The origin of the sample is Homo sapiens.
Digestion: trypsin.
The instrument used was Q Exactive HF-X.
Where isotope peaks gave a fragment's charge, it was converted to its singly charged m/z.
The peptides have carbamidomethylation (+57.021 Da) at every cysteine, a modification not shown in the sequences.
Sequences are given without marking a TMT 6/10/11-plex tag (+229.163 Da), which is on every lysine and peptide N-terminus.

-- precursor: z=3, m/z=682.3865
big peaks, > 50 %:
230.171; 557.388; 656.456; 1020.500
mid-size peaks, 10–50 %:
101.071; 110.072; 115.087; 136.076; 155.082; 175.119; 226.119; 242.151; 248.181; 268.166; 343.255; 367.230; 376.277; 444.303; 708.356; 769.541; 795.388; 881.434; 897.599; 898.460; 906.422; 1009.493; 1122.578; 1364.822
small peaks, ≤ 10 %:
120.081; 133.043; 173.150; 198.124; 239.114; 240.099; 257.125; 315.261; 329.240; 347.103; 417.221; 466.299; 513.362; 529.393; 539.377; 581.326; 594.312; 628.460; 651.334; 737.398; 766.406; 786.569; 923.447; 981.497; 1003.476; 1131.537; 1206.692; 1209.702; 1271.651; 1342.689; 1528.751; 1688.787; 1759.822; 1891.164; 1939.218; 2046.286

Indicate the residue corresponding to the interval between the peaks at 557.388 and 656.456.
The spacing comes out at 99.068. That corresponds to valine (V), residue mass 99.068.

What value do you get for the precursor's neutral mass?
A neutral mass of 2044.138 Da follows from (m/z − 1.00728) × 3.

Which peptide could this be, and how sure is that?
ITLVLQQPQSGGPQGHR
Probability: 99%
Not ruled out: nothing close

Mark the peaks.
immonium Q = 101.071, immonium H = 110.072, internal GP = 155.082, y1+ = 175.119, internal QP-CO = 198.124, internal QP = 226.119, whole tag = 230.171, internal LQ = 242.151, internal QQ = 257.125, a1+ = 315.261, b1+ = 343.255, b2+ = 444.303, a3+ = 529.393, b3-H2O+ = 539.377, b3+ = 557.388, y5+ = 594.312, a4+ = 628.460, y6+ = 651.334, b4+ = 656.456, y7+ = 708.356, b5+ = 769.541, y8+ = 795.388, b6+ = 897.599, y9-NH3+ = 906.422, y9+ = 923.447, y10-NH3+ = 1003.476, y10+ = 1020.500, y11-NH3+ = 1131.537

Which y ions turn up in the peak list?
y1, y5, y6, y7, y8, y9 and y10.

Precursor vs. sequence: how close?
Using the theoretical m/z of 682.3866, one obtains an error of -0.2 ppm.